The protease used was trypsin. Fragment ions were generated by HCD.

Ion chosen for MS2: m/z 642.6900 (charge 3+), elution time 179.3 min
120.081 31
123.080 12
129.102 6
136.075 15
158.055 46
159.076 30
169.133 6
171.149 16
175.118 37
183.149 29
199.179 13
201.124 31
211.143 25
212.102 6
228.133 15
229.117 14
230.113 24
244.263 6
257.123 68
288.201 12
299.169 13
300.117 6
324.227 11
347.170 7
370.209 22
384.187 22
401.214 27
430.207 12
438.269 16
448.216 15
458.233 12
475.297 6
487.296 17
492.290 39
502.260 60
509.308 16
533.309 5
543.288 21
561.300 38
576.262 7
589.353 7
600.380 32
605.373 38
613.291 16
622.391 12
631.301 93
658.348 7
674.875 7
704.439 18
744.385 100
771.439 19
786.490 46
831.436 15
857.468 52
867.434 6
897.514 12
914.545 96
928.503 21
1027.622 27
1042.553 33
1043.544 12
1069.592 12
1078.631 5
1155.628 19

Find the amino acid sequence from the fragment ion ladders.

A precursor at m/z 642.6900 with charge 3+ means a neutral mass of 1925.048 Da.

y series | from C-terminus | start H2O + H+ (19.018):
y1 175.118: +156.100 = R
y3 401.214: +226.096 = maybe E + P; order not shown
y4 502.260: +101.046 = T
y5 631.301: +129.041 = E
y6 744.385: +113.084 = L/I
y7 857.468: +113.083 = L/I
y8 928.503: +71.035 = A
y9 1042.553: +114.050 = N
y10 1155.628: +113.075 = L/I
Remaining mass between the last y ion and MH+: 770.43 = a gap (residues unknown)

We read the b series from the N-terminus, starting from a proton (1.007):
b2 159.076: +158.069 = maybe A + S, or G + T; order not shown
b3 230.113: +71.037 = A
b5 448.216: +218.103 = maybe A + F; order not shown
b6 561.300: +113.084 = L/I
b7 658.348: +97.048 = P
b8 771.439: +113.091 = L/I
b? 1069.592: +298.153 = a gap (residues unknown)

These steps get as far as <158.069>A<218.103>LPLLNALLET<226.096>R, leaving the gaps open. Read L as L or I.

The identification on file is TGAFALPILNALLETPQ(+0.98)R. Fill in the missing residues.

158.069: TG, 158.069 by calculation
218.103: FA, 218.106 by calculation
226.096: PQ(+0.98), 226.095 by calculation
Whole peptide: calculated 1925.062 Da, measured 1925.048.

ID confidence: 99%
Matched peaks: 744.385 is y6; 631.301 is y5; 502.260 is y4; 857.468 is y7; 561.300 is b6; 175.118 is y1; 1042.553 is y9; 120.081 is F immonium; 159.076 is b2; 183.149 is internal LP-CO; 401.214 is y3; 211.143 is internal LP; 230.113 is b3; 384.187 is y3-NH3; 543.288 is b6-H2O; 928.503 is y8; 771.439 is b8; 1155.628 is y10; 438.269 is internal PILN; 509.308 is internal PILNA; 613.291 is y5-H2O; 228.133 is internal LN; 448.216 is b5; 299.169 is internal LNA; 1069.592 is b11; 430.207 is b5-H2O; 622.391 is internal PILNAL; 324.227 is internal LPI; 674.875 is y12-NH3++; 658.348 is b7; 347.170 is internal GAFA; 212.102 is b3-H2O; 533.309 is a6